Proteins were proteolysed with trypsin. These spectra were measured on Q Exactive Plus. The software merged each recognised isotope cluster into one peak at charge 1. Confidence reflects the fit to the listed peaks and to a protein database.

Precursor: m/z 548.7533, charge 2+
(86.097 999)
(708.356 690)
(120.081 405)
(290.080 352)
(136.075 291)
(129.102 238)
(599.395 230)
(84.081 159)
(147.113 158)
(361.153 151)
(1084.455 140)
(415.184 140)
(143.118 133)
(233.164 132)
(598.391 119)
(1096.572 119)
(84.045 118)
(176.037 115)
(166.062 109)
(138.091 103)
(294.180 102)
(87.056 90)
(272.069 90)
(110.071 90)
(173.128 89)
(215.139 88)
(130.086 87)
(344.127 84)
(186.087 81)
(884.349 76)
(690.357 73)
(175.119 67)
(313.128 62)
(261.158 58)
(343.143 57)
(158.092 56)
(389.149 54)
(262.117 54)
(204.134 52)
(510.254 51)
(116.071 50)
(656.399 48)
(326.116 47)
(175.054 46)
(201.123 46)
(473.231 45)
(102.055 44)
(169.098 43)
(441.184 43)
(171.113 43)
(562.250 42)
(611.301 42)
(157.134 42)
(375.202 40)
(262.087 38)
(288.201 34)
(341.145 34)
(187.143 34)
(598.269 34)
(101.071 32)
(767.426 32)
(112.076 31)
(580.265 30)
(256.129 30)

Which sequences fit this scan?
[Formyl]-M[Oxidation]NVPTTDFK
Probability: 90%

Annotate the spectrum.
  708.356 y6
  120.081 imm. F
  290.080 b2
  129.102 y1-H2O
  84.081 imm. K-NH3
  147.113 y1
  361.153 a3
  415.184 int. PTTD
  176.037 b1
  294.180 y2
  87.056 imm. N
  272.069 b2-H2O
  130.086 y1-NH3
  389.149 b3
  510.254 y4
  562.250 int. PTTDF
  611.301 y5
  262.087 a2

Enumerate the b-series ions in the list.
b1, b2 and b3.

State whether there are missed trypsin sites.
None.

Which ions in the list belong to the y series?
y1, y2, y4, y5 and y6.